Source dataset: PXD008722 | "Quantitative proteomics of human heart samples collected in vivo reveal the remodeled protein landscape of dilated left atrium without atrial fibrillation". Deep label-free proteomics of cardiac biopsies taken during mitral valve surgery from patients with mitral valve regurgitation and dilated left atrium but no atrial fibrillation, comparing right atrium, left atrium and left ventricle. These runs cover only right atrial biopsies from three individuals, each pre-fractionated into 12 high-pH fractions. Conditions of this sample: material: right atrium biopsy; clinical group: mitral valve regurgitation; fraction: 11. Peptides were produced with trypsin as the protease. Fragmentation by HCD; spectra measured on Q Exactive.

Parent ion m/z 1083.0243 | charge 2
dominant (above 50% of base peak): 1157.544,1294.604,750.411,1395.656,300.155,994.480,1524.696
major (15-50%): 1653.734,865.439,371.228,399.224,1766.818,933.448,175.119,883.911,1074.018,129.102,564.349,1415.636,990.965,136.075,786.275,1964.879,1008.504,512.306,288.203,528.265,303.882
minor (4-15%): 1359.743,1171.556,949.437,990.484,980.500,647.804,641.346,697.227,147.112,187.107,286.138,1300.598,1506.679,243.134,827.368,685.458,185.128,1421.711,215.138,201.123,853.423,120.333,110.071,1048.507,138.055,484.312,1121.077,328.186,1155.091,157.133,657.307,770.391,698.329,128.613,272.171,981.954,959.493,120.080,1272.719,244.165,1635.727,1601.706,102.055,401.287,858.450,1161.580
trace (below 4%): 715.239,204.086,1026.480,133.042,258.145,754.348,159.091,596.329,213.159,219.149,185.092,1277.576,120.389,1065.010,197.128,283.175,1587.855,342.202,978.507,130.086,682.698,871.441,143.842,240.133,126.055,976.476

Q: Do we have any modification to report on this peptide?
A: Yes, the peptide is modified: deamidation on N12.

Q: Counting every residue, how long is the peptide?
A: Its length is 18 residues.

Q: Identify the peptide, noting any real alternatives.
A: LADVLEETHYEN(+0.98)GEYIIR
How sure: 99%

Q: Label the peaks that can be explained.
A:
ion	m/z
immonium E	102.055
immonium H	110.071
immonium Y	136.075
a2	157.133
y1	175.119
b2	185.128
internal VL	213.159
internal LE-CO	215.138
internal LE	243.134
internal ADV	286.138
y2	288.203
b3	300.155
internal DVL	328.186
internal VLE	342.202
a4	371.228
b4	399.224
y3	401.287
a5	484.312
b5	512.306
y4	564.349
b6	641.346
y10++	647.804
y11++	698.329
y6	750.411
b7	770.391
y13++	827.368
b8-H2O	853.423
y7	865.439
b8	871.441
y14++	883.911
y15++	933.448
y8-H2O	976.476
a9	980.500
y16-H2O++	981.954
b9-H2O	990.484
y16++	990.965
y8	994.480
b9	1008.504
y17++	1026.480
parent-H2O++	1074.018
y9	1157.544
b10	1171.556
y10-NH3	1277.576
y10	1294.604
b11	1300.598
y11	1395.656
b12	1415.636
y12-H2O	1506.679
y12	1524.696
b14	1601.706
y13-H2O	1635.727
y13	1653.734
y14	1766.818